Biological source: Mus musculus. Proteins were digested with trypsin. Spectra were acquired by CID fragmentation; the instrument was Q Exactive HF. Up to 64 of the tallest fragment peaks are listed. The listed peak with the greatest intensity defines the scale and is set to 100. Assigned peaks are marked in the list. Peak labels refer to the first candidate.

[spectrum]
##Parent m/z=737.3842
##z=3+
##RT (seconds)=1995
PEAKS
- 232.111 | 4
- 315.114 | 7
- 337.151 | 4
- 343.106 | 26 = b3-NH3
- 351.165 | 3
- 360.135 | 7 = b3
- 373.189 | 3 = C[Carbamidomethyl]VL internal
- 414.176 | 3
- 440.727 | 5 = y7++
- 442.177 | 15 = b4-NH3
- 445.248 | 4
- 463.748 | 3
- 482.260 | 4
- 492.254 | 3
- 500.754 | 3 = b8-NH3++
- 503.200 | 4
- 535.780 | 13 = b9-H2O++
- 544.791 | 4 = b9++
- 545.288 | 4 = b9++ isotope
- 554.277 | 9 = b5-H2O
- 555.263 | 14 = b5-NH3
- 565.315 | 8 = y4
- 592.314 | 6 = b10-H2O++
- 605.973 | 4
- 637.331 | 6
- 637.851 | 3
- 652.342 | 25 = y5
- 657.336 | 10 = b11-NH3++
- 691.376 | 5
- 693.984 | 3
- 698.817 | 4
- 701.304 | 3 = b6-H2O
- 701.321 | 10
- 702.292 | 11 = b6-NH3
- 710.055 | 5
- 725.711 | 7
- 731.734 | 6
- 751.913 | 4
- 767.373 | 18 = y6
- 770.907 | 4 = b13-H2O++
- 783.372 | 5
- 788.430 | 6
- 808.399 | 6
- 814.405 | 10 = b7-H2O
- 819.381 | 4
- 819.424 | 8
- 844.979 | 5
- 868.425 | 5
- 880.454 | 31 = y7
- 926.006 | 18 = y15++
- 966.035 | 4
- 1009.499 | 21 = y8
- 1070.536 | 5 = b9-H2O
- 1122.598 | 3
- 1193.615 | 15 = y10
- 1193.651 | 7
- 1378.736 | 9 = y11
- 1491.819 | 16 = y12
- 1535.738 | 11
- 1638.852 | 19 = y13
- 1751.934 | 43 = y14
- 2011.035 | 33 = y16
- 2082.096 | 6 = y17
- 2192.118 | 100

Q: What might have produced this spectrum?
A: QAC[Carbamidomethyl]VLM[Oxidation]IK[Carbamidomethyl]ALELDSNLYR
Reliability: good
Other possibilities: nothing close

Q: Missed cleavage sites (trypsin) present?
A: No.

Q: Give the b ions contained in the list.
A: b3 and b9.

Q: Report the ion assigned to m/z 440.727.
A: It is y7++ at m/z 440.727: the last 7 residues (LDSNLYR), charge 2+.

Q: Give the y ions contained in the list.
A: y4, y5, y6, y7, y8, y10, y11, y12, y13, y14, y15, y16 and y17.